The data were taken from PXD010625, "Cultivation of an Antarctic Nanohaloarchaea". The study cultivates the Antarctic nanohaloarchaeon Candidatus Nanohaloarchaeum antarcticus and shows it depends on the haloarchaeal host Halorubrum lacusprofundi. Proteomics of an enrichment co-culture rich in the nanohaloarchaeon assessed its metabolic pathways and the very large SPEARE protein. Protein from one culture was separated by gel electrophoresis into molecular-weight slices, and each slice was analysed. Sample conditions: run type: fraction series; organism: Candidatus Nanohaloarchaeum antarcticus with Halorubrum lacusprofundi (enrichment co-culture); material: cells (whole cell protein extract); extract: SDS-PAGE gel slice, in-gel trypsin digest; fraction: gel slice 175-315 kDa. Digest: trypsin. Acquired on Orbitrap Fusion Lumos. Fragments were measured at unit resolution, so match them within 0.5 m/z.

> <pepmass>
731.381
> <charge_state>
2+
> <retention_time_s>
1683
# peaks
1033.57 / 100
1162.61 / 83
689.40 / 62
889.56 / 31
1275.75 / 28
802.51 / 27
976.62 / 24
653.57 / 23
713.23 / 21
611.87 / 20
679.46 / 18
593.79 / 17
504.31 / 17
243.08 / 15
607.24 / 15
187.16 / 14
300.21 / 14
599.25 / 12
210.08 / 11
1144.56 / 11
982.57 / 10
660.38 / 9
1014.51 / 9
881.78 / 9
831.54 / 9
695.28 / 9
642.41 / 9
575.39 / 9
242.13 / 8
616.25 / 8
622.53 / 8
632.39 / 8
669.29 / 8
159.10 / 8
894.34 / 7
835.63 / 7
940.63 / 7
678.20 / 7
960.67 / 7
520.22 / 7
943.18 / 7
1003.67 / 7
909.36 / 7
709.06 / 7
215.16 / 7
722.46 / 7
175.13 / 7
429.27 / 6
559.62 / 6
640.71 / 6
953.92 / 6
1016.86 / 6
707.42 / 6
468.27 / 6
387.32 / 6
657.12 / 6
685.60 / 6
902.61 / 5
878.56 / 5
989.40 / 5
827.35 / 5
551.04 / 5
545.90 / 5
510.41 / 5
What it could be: {"SVIEGSSIGQVETR": 0.99}
Formula: C60H104N18O24
Monoisotopic mass: 1460.7471 Da
Bond coverage: 10 of 13
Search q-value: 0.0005
Neutral mass: 1460.747 Da
Order taken from the database: S1-V2, V11-T13
Ions assigned:
ion	m/z
y1	175.13
y4	504.31
y5	632.39
y6	689.40
y7	802.51
y8	889.56
y9	976.62
y10	1033.57
y11	1162.61
y12	1275.75
b2	187.16
b3	300.21
b4	429.27
b7	660.38
y3-H2O	387.32
y11-H2O	1144.56
b5-H2O	468.27
b7-H2O	642.41
b10-H2O	940.63
a2	159.10
precursor-H2O^2	722.46